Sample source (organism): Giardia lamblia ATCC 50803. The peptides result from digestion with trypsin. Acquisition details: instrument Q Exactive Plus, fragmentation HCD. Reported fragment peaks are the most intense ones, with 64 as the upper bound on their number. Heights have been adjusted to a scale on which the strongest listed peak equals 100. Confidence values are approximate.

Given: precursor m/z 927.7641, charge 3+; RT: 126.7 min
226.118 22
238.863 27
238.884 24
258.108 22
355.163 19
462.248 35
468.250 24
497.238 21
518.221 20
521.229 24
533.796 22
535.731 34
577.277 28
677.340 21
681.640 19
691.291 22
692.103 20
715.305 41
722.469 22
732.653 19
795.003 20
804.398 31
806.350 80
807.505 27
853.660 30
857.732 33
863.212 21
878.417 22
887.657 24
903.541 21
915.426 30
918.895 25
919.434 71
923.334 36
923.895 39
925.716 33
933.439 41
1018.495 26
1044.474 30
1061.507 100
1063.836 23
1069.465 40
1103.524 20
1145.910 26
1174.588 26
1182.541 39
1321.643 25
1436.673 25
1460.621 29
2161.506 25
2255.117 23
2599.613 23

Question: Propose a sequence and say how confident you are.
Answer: LHADDYPQELYDFLQENLDWTR
Confidence: 0.99

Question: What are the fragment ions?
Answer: 1061.51 y8, 933.44 y7, 715.31 b6, 1069.47 b9, 1182.54 b10, 462.25 y3, 804.40 y6, 1044.47 y8-NH3, 915.43 y7-H2O, 1460.62 b12, 577.28 y4, 1174.59 y9, 1321.64 y10, 1436.67 y11, 518.22 int YPQE, 355.16 int PQE